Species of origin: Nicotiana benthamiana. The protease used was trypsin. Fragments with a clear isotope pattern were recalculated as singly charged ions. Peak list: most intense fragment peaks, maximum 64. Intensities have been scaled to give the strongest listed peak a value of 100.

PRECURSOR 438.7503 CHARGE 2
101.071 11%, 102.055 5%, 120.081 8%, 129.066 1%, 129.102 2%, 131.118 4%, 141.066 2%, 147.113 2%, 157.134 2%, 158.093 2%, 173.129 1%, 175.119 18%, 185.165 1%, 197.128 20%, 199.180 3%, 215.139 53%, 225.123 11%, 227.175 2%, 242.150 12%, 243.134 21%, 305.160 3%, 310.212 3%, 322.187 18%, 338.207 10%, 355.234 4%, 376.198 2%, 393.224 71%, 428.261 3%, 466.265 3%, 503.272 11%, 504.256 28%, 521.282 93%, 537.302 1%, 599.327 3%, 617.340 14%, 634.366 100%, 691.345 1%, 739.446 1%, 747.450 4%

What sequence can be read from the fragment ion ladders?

The precursor appears at m/z 438.7503 with charge 2+; its neutral mass is 875.486 Da.

y ladder from the C-terminus, baseline water + proton = 19.018:
y1 175.119: +156.101 = R
y2 322.187: +147.068 = F
y3 393.224: +71.037 = A
y4 521.282: +128.058 = Q
y5 634.366: +113.084 = L/I
y6 747.450: +113.084 = L/I
The last y ion falls 129.04 short of MH+, which corresponds to E

Peptide matched to the spectrum: ELLQAFR, computed mass 875.487 Da. Note that the steps do not separate L from I.

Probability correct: 99%
Fragment matches: imm. Q = 101.07 | a1 = 102.06 | imm. F = 120.08 | y1-17 = 158.09 | y1 = 175.12 | internal LL-28 = 199.18 | a2 = 215.14 | b2-18 = 225.12 | internal LL = 227.18 | internal LQ = 242.15 | b2 = 243.13 | y2-17 = 305.16 | y2 = 322.19 | b3-18 = 338.21 | internal LLQ = 355.23 | y3-17 = 376.20 | y3 = 393.22 | b4-18 = 466.27 | y4-18 = 503.27 | y4-17 = 504.26 | y4 = 521.28 | b5-18 = 537.30 | y5-17 = 617.34 | y5 = 634.37 | y6 = 747.45